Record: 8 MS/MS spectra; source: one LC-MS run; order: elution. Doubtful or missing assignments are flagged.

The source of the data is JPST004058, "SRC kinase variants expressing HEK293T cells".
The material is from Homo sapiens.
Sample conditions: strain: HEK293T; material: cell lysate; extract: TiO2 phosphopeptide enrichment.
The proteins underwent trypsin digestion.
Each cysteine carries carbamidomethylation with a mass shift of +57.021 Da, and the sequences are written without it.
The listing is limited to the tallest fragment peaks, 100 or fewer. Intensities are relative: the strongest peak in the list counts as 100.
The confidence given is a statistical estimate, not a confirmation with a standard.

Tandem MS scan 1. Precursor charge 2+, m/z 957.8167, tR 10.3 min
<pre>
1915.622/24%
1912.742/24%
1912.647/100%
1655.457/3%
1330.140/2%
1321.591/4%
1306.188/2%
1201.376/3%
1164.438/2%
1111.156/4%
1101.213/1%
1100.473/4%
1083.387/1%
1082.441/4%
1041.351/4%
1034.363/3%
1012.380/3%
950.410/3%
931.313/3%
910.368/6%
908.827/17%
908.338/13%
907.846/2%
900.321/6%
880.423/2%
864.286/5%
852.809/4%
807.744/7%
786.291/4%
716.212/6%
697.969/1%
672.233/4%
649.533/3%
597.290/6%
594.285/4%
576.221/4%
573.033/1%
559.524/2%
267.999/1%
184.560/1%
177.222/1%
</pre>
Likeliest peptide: S[Phospho]DVQEESEGSDT[Phospho]DDNK, probability 40%; or S[Phospho]DVQEESEGS[Phospho]DTDDNK, probability 15%
The fragments leave the site open.
Measured neutral mass: 1913.619 Da
Fragment matches (first sequence): 672.23 [y5], 931.31 [y8], 1041.35 [b9], 908.83 [precursor-H3PO4^2]

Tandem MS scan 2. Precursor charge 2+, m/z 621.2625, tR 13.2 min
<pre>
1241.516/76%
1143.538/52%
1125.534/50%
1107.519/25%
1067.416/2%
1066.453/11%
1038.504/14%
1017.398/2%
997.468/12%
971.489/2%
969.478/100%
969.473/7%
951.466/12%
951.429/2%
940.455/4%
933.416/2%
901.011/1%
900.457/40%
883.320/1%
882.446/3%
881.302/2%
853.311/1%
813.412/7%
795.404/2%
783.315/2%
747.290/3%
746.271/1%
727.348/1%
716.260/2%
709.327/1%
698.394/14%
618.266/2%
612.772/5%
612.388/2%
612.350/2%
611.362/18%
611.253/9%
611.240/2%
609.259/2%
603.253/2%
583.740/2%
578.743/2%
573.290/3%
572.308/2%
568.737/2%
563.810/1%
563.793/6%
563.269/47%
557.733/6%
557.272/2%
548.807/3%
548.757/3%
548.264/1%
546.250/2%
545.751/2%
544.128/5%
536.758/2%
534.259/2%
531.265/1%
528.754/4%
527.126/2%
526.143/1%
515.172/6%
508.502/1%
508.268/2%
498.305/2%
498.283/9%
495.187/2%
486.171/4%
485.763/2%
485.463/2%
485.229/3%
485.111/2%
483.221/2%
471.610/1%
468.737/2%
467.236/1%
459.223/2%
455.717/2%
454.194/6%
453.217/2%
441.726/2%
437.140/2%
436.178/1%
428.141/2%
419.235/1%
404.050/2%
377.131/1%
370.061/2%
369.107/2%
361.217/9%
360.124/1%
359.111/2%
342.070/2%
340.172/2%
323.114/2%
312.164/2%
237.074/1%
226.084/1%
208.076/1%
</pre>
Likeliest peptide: SSS[Phospho]SDSIHSVR, probability 55%; or SS[Phospho]SSDSIHSVR, probability 25%; or S[Phospho]SSSDSIHSVR, probability 20%
The fragments leave the site open.
Measured neutral mass: 1240.510 Da
Fragment matches (first sequence): 361.22 [y3], 498.28 [y4], 611.36 [y5], 698.39 [y6], 813.41 [y7], 900.46 [y8], 342.07 [b3], 544.13 [b5], 881.30 [b8], 1067.42 [b10], 795.40 [y7-H2O], 882.45 [y8-H2O], 441.73 [y8-H2O^2], 969.47 [y9-H3PO4], 528.75 [y10-H3PO4^2], 568.74 [y10-H2O^2], 783.32 [b8-H3PO4], 853.31 [a8], 1241.52 [precursor]

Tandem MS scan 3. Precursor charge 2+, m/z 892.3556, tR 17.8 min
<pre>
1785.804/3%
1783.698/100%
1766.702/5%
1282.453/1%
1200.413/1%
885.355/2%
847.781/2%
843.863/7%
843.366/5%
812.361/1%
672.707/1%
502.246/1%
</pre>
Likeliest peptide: RFGEYNSNM[Oxidation]S[Phospho]PEEK, probability 30%; or RFGEY[Phospho]NSNM[Oxidation]SPEEK, probability 20%; or RFGEYNS[Phospho]NM[Oxidation]SPEEK, probability 10%
The fragments leave the site open.
Measured neutral mass: 1782.697 Da
Fragment matches (first sequence): 502.25 [y4], 1282.45 [b10], 843.37 [precursor-H3PO4^2], 1783.70 [precursor], 843.86 [precursor-H3PO4^2 M+1]

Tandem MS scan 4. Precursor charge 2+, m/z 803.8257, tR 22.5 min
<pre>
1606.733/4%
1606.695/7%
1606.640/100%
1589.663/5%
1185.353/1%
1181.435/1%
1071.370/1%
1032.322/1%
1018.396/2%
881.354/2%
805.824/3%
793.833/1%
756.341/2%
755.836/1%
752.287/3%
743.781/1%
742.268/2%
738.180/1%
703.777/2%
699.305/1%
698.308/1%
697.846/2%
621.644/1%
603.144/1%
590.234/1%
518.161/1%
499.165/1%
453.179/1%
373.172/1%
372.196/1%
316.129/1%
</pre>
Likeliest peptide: NSNICHY[Phospho]TFQDK, probability 60%; or NSNICHYT[Phospho]FQDK, probability 25%
The fragments leave the site open.
Measured neutral mass: 1605.637 Da
Fragment matches (first sequence): 881.35 [y6], 1018.40 [y7], 316.13 [b3], 373.17 [y3-NH3], 1606.64 [precursor]

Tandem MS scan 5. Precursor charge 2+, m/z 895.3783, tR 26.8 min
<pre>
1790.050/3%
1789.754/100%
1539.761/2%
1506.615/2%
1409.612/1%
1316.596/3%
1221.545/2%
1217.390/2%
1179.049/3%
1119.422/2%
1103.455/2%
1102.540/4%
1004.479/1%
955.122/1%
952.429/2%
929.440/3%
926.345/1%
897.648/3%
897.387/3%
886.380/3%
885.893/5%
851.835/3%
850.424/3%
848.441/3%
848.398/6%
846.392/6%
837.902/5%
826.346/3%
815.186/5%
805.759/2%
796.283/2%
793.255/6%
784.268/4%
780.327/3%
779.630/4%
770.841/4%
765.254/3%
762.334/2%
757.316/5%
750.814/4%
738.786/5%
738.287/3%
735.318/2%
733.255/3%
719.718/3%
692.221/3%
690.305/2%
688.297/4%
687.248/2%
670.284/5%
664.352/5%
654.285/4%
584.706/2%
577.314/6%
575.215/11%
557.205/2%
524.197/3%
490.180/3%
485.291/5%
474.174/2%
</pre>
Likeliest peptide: SPCETISS[Phospho]PSSTLESK, probability 60%; or SPCETIS[Phospho]SPSSTLESK, probability 25%
The fragments leave the site open.
Measured neutral mass: 1788.742 Da
Fragment matches (first sequence): 577.31 [y5], 664.35 [y6], 848.44 [y8], 1316.60 [y12], 474.17 [b4], 575.22 [b5], 688.30 [b6], 1004.48 [y10-H3PO4], 557.21 [b5-H2O], 670.28 [b6-H2O], 757.32 [b7-H2O], 846.39 [precursor-H3PO4^2], 886.38 [precursor-H2O^2], 1789.75 [precursor]

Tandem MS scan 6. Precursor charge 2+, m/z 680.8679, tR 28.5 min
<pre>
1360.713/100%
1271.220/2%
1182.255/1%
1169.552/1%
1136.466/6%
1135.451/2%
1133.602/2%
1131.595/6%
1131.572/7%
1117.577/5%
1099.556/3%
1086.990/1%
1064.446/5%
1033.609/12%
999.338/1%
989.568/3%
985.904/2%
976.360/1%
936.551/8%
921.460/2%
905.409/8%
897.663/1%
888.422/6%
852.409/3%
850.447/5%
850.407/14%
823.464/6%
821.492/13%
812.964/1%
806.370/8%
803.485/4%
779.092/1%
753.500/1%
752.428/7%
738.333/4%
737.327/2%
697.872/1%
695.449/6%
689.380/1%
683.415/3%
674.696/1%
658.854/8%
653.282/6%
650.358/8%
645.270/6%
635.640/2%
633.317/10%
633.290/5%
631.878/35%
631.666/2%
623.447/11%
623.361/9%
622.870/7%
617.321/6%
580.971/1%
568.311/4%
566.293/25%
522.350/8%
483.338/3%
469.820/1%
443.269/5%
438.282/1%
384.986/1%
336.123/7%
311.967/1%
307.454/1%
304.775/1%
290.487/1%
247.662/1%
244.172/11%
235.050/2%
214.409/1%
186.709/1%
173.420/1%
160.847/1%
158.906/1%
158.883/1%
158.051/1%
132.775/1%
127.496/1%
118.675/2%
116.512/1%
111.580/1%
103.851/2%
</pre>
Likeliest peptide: KTPLALAGS[Phospho]PTPK, probability 98%
Modifications: phosphorylation on S9 | Calculated mass: 1359.7163 Da | Matched intensity: 31% | Backbone bonds with an ion: 6 of 12 | Measured neutral mass: 1359.721 Da
Fragment matches: 737.33 [y7], 850.41 [y8], 921.46 [y9], 1131.57 [y11], 566.29 [y11^2], 695.45 [b7], 1117.58 [b11], 568.31 [y6-H3PO4], 752.43 [y8-H3PO4], 823.46 [y9-H3PO4], 936.55 [y10-H3PO4], 1033.61 [y11-H3PO4], 821.49 [b9-H3PO4], 1099.56 [b11-H2O], 631.88 [precursor-H3PO4^2]

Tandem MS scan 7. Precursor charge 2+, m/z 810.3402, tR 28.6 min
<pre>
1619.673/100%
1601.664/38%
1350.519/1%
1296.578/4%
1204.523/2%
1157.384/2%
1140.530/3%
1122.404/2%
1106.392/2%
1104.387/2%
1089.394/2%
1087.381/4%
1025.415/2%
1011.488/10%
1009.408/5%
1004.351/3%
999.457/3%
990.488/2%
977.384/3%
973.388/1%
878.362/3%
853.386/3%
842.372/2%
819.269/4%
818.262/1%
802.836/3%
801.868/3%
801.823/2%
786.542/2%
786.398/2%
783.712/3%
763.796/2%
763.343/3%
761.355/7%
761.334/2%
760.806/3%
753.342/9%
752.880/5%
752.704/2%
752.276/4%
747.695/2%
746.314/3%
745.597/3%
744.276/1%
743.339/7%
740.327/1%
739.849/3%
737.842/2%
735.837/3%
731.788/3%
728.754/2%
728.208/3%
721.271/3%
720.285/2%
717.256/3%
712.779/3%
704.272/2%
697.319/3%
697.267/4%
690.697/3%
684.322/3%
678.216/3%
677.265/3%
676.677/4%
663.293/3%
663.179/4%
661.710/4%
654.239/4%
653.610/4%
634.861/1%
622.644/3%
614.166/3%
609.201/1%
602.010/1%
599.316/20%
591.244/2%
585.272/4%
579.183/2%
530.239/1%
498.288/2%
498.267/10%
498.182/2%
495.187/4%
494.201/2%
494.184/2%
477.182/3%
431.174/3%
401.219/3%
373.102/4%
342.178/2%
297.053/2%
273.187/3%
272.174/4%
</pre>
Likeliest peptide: QPSS[Phospho]EPEWTPEPR, probability 65%; or QPS[Phospho]SEPEWTPEPR, probability 30%
The fragments leave the site open.
Measured neutral mass: 1618.666 Da
Fragment matches (first sequence): 272.17 [y2], 401.22 [y3], 498.27 [y4], 599.32 [y5], 1011.49 [y8], 1140.53 [y9], 746.31 [y12^2], 609.20 [b5], 1122.40 [b9], 1296.58 [y11-H3PO4], 697.32 [y12-H3PO4^2], 818.26 [b7-NH3], 1004.35 [b8-NH3], 1104.39 [b9-H2O], 761.36 [precursor-H3PO4^2], 801.82 [precursor-NH3^2], 1619.67 [precursor]

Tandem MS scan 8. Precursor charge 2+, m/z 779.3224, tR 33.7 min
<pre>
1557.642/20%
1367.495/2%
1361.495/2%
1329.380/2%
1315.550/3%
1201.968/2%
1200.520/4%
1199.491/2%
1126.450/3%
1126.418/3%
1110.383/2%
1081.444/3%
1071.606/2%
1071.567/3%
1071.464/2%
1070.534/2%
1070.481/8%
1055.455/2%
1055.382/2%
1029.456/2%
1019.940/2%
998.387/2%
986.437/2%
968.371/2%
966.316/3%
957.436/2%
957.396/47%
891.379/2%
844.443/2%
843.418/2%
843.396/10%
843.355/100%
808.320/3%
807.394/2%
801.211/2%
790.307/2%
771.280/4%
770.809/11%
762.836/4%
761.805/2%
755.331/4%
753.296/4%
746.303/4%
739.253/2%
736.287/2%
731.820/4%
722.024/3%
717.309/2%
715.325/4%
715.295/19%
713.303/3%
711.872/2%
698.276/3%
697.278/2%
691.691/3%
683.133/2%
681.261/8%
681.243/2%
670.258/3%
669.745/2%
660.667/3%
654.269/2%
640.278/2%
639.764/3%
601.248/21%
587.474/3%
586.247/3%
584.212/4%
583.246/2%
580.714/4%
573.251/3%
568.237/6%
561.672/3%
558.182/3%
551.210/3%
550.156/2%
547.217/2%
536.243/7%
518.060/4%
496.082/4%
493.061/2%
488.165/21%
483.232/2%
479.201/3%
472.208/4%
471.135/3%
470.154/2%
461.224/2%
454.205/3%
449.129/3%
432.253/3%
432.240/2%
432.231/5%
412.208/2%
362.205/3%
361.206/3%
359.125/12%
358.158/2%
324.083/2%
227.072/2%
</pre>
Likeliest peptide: DQDELNPY[Phospho]AAWR, probability 99%
Modifications: phosphorylation on Y8 | Calculated mass: 1556.6297 Da | Matched intensity: 58% | Backbone bonds with an ion: 7 of 11 | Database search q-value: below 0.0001 | Measured neutral mass: 1556.630 Da
Fragment matches: 432.23 [y3], 746.30 [y5], 843.36 [y6], 957.40 [y7], 479.20 [y7^2], 1070.48 [y8], 359.13 [b3], 488.17 [b4], 601.25 [b5], 715.30 [b6], 1055.38 [b8], 1126.42 [b9], 713.30 [y11-NH3^2], 470.15 [b4-H2O], 471.14 [b4-NH3], 583.25 [b5-H2O], 584.21 [b5-NH3], 697.28 [b6-H2O], 698.28 [b6-NH3], 573.25 [a5], 770.81 [precursor-NH3^2], 1557.64 [precursor], 472.21 [internal DELN]